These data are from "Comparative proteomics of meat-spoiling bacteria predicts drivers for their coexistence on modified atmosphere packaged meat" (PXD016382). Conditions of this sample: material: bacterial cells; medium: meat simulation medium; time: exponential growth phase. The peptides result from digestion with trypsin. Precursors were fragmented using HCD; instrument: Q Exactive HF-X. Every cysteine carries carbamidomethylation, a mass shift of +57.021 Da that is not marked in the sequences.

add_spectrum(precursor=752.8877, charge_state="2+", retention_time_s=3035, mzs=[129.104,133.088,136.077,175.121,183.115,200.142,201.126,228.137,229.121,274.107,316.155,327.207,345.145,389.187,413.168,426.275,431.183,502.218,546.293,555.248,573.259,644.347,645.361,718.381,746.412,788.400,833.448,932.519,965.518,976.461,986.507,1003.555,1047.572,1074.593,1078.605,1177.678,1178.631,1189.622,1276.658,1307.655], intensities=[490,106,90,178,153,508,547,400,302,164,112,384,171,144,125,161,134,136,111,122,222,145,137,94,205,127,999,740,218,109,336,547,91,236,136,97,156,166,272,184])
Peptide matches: {"N(+0.98)LSDAAVSTVEIER": "99%"}
PTMs: deamidation on N1
Monoisotopic mass: 1503.7417 Da
Precursor mass error: +12.7 ppm
Bond coverage: 10 of 13
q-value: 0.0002
Precursor neutral mass: 1503.761 Da
Residues the ladder does not order: N1-L2, E11-E13
Fragment assignments: y7 (833.448), y8 (932.519), a2 (201.126), y9 (1003.555), b2 (229.121), y12 (1276.658), y10 (1074.593), b6 (573.259), y6 (746.412), y1 (175.121), int. SDAA (345.145), y11 (1189.622), int. SDA (274.107), y5 (645.361), b5 (502.218), b4 (431.183), b4-H2O (413.168), b6-H2O (555.248), b3 (316.155), y4 (546.293)